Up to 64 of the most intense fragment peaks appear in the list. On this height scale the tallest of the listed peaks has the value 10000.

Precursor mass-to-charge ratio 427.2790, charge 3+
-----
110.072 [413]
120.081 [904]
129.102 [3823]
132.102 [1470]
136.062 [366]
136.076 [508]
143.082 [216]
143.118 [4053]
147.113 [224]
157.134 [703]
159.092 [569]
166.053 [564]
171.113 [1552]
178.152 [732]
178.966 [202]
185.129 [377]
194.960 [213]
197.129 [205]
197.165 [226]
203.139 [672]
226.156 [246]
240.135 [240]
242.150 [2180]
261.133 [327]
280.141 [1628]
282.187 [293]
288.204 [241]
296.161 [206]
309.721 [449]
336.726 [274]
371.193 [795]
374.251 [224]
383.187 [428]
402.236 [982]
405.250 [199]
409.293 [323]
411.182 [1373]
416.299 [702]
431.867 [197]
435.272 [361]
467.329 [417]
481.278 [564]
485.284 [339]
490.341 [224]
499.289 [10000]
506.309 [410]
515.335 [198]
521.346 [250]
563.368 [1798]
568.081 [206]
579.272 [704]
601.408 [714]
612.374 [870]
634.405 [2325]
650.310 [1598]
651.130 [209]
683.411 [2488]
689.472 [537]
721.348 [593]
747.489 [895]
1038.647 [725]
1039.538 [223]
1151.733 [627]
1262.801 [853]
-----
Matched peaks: F immonium (120.08) | y1-H2O (129.10) | Y immonium (136.08) | y1 (147.11) | y4(2+) (282.19) | y6(2+) (374.25) | y3 (416.30) | b4-H2O (515.34) | y4 (563.37) | y5 (634.41) | y6 (747.49) | y8 (1038.65) | y9 (1151.73)
Putative IDs:
  KLKYLAFLRK [very strong]
Modifications: none; Elemental formula: C63H106N16O12; Monoisotopic mass: 1278.8176 Da; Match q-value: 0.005; Order taken from the database: K3-Y4, L8-R9

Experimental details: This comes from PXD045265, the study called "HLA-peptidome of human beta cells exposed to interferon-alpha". Source organism: Homo sapiens. These are peptides measured without any protease digest. Mass spectrometer used: Q Exactive HF.